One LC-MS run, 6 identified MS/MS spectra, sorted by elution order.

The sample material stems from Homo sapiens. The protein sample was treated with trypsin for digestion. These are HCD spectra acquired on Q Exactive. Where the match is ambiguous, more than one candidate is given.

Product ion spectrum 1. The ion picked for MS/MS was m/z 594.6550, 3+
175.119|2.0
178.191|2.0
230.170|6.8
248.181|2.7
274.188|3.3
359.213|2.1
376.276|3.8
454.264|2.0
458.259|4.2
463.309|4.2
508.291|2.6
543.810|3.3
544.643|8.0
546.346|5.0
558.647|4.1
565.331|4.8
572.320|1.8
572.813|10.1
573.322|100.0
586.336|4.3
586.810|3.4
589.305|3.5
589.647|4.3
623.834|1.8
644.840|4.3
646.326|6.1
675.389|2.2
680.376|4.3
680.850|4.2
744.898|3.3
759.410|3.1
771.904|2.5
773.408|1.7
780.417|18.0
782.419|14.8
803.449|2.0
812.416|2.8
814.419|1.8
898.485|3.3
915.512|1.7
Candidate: [+229.1629]-ETEGLRQEM[+15.9949]SK[+229.1629] [strong]
Interpreted peaks:
| m/z | ion |
|---|---|
| 376.276 | y1 |
| 463.309 | y2 |
| 359.213 | b1 |
| 589.305 | b3 |
| 646.326 | b4 |
| 759.410 | b5 |
| 915.512 | b6 |
| 458.259 | b6(2+) |
| 586.810 | b8(2+) |
| 546.346 | y3-CH4SO |
| 675.389 | y4-CH4SO |
| 803.449 | y5-CH4SO |
| 898.485 | b6-NH3 |
| 573.322 | precursor-CH4SO(3+) |
| 230.170 | intact tag |

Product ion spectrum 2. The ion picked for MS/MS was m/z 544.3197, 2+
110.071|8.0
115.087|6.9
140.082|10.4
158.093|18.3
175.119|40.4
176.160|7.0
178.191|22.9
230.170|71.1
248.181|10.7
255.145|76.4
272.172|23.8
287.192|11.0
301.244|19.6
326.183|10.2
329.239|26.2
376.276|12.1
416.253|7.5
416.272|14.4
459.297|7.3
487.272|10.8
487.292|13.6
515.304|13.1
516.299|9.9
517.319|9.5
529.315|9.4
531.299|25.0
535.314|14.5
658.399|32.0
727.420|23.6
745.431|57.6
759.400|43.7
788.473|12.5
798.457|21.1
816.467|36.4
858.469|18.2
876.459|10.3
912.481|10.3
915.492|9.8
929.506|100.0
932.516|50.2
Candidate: [+229.1629]-VSELSAPR [very strong]
Interpreted peaks:
| m/z | ion |
|---|---|
| 175.119 | y1 |
| 272.172 | y2 |
| 759.400 | y7 |
| 329.239 | b1 |
| 416.272 | b2 |
| 658.399 | b4 |
| 745.431 | b5 |
| 816.467 | b6 |
| 158.093 | y1-NH3 |
| 255.145 | y2-NH3 |
| 326.183 | y3-NH3 |
| 727.420 | b5-H2O |
| 798.457 | b6-H2O |
| 301.244 | a1 |
| 517.319 | a3 |
| 788.473 | a6 |
| 535.314 | precursor-H2O(2+) |
| 230.170 | intact tag |

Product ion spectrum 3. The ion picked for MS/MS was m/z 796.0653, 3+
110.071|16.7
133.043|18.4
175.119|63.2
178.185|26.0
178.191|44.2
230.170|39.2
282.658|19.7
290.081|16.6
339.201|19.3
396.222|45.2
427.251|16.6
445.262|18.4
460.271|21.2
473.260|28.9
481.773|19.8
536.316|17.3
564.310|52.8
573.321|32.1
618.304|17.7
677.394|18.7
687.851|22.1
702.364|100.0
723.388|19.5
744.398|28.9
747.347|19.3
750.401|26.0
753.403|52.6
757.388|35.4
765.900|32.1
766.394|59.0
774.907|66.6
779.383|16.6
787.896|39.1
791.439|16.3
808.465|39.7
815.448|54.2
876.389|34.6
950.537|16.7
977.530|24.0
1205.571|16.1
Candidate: [+229.1629]-SQQEIC[+57.0215]EQLNINHM[+15.9949]IQR [strong]
Interpreted peaks:
| m/z | ion |
|---|---|
| 175.119 | y1 |
| 445.262 | b2 |
| 573.321 | b3 |
| 702.364 | b4 |
| 815.448 | b5 |
| 750.401 | y6-CH4SO |
| 977.530 | y8-CH4SO |
| 427.251 | b2-H2O |
| 110.071 | H immonium |
| 133.043 | C(cam) immonium |
| 230.170 | intact tag |

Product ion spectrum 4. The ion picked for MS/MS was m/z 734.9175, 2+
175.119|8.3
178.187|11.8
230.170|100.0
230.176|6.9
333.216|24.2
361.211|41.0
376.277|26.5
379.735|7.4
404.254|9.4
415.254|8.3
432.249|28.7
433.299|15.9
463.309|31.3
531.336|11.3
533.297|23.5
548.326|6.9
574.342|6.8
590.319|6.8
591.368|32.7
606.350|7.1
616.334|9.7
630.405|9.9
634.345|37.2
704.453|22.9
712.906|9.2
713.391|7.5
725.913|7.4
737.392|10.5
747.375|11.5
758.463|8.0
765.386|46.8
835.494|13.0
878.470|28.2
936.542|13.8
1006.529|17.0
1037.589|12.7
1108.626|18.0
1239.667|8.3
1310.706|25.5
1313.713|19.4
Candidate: [+229.1629]-MATTMIQSK[+229.1629] [very strong]
Interpreted peaks:
| m/z | ion |
|---|---|
| 376.277 | y1 |
| 463.309 | y2 |
| 591.368 | y3 |
| 704.453 | y4 |
| 835.494 | y5 |
| 936.542 | y6 |
| 1037.589 | y7 |
| 1108.626 | y8 |
| 361.211 | b1 |
| 432.249 | b2 |
| 533.297 | b3 |
| 634.345 | b4 |
| 765.386 | b5 |
| 878.470 | b6 |
| 1006.529 | b7 |
| 574.342 | y3-NH3 |
| 616.334 | b4-H2O |
| 747.375 | b5-H2O |
| 333.216 | a1 |
| 404.254 | a2 |
| 606.350 | a4 |
| 737.392 | a5 |
| 725.913 | precursor-H2O(2+) |
| 230.170 | intact tag |

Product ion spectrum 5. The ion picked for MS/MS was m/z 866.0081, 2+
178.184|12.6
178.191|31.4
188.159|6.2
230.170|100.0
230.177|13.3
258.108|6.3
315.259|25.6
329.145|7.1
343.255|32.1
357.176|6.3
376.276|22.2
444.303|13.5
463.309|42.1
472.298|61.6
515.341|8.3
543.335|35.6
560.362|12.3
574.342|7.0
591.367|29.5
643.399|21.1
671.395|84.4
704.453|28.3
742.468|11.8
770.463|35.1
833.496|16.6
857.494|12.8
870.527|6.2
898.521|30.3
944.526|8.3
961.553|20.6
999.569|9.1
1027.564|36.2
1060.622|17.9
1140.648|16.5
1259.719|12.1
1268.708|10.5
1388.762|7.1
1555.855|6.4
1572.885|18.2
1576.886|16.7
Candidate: [+229.1629]-LEAQVQELQSK[+229.1629] [very strong]
Interpreted peaks:
| m/z | ion |
|---|---|
| 376.276 | y1 |
| 463.309 | y2 |
| 591.367 | y3 |
| 704.453 | y4 |
| 833.496 | y5 |
| 961.553 | y6 |
| 1060.622 | y7 |
| 1259.719 | y9 |
| 1388.762 | y10 |
| 343.255 | b1 |
| 472.298 | b2 |
| 543.335 | b3 |
| 671.395 | b4 |
| 770.463 | b5 |
| 898.521 | b6 |
| 1027.564 | b7 |
| 1140.648 | b8 |
| 1268.708 | b9 |
| 574.342 | y3-NH3 |
| 944.526 | y6-NH3 |
| 315.259 | a1 |
| 444.303 | a2 |
| 515.341 | a3 |
| 643.399 | a4 |
| 742.468 | a5 |
| 870.527 | a6 |
| 999.569 | a7 |
| 857.494 | precursor-NH3(2+) |
| 258.108 | internal QE |
| 329.145 | internal EAQ |
| 357.176 | internal VQE |
| 230.170 | intact tag |

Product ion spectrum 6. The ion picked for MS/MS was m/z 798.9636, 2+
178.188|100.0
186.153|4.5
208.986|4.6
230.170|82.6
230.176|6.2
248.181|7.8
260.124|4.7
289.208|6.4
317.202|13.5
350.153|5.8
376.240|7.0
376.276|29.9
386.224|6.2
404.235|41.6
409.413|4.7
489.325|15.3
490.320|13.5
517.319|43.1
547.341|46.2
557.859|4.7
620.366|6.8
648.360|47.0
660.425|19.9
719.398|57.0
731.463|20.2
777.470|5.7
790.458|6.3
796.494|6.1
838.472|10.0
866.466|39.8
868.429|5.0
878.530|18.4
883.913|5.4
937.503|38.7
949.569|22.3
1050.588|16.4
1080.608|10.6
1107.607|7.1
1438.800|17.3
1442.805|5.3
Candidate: [+229.1629]-SSIMAFAIGNK[+229.1629] [very strong]
Interpreted peaks:
| m/z | ion |
|---|---|
| 376.276 | y1 |
| 490.320 | y2 |
| 547.341 | y3 |
| 660.425 | y4 |
| 731.463 | y5 |
| 878.530 | y6 |
| 949.569 | y7 |
| 1080.608 | y8 |
| 317.202 | b1 |
| 404.235 | b2 |
| 517.319 | b3 |
| 648.360 | b4 |
| 719.398 | b5 |
| 866.466 | b6 |
| 937.503 | b7 |
| 1050.588 | b8 |
| 1107.607 | b9 |
| 386.224 | b2-H2O |
| 289.208 | a1 |
| 376.240 | a2 |
| 489.325 | a3 |
| 620.366 | a4 |
| 838.472 | a6 |
| 790.458 | precursor-NH3(2+) |
| 350.153 | internal MAF |
| 230.170 | intact tag |